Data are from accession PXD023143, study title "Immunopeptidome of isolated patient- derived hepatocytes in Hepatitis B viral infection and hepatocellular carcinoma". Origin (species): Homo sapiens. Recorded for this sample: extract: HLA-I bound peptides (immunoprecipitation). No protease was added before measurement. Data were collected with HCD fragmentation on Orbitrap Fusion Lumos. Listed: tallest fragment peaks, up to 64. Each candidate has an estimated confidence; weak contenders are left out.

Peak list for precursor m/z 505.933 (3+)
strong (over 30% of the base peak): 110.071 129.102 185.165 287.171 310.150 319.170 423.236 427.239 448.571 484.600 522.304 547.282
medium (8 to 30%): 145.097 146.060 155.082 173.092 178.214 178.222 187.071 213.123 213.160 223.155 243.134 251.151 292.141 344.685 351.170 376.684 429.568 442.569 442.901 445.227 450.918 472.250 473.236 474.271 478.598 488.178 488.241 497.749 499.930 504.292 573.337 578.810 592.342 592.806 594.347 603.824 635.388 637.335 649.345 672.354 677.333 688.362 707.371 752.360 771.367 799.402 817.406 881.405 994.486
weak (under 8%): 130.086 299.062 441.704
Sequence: TAHIVLEDGTKM[+15.9949]KG
Confidence: 99%
Mods: oxidation on M12; Molecular formula: C64H110N18O22S; Backbone bonds with an ion: 9 of 13
Peak labels:
ion	m/z
y3	351.17
y6	637.34
y6 2+	319.17
y7	752.36
y7 2+	376.68
y8	881.41
y9	994.49
y9 2+	497.75
y10 2+	547.28
y11 2+	603.82
y12 2+	672.35
y12 3+	448.57
y13 3+	472.25
b2	173.09
b3	310.15
b4	423.24
b5	522.30
b6	635.39
y3-CH4SO	287.17
y6-CH4SO	573.34
y7-CH4SO	688.36
y7-CH4SO 2+	344.69
y8-CH4SO	817.41
b2-H2O	155.08
b3-H2O	292.14
b5-H2O	504.29
a2	145.10
precursor-CH4SO 3+	484.60
precursor-H2O 3+	499.93
int(IV-CO)	185.17
int(IV)	213.16
int(HI-CO)	223.16
int(LE)	243.13
int(HI)	251.15
immonium H	110.07